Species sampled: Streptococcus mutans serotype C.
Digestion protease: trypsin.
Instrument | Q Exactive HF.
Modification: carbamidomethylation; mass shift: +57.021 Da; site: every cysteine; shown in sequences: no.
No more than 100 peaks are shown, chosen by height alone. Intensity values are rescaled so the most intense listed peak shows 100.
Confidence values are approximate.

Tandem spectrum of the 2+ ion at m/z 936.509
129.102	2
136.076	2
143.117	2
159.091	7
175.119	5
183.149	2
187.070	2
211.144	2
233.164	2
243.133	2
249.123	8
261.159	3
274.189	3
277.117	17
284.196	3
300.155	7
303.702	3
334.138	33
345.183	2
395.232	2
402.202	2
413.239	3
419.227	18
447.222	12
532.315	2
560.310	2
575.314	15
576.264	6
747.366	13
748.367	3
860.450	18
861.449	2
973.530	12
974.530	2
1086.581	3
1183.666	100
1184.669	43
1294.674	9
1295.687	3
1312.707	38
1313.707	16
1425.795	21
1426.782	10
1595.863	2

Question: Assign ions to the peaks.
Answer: y1+ +R 175.12; y2+ +V 274.19; y5+ +ATE 575.31; y7+ +GD 747.37; y8+ +L 860.45; y9+ +I 973.53; y11+ +PI 1183.67; y12+ +E 1312.71; y13+ +I 1425.80; b2+ +FE 277.12; b3+ +G 334.14; b4+ +L 447.22; b5+ +I 560.31; a2+ 249.12; a4+ 419.23; a5+ 532.32; internal PI-CO 183.15; internal EG 187.07; internal PI 211.14; internal IE 243.13; internal GLI 284.20; internal EGL 300.16; internal EGLI 413.24; y7+ M+1 748.37; y8+ M+1 861.45; y9+ M+1 974.53; y11+ M+1 1184.67; y12+ M+1 1313.71

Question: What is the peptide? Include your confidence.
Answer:
* FEGLIEPIILGDATEVR, 99%

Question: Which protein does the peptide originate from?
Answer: Phosphate acetyltransferase (pta, A0AAX1K515), residues 40 to 56.

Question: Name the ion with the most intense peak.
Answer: The peak at m/z 1183.666 is y11+: the last 11 residues (PIILGDATEVR), charge 1+.

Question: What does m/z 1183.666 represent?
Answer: m/z 1183.666 = y11+; the last 11 residues (PIILGDATEVR), charge 1+.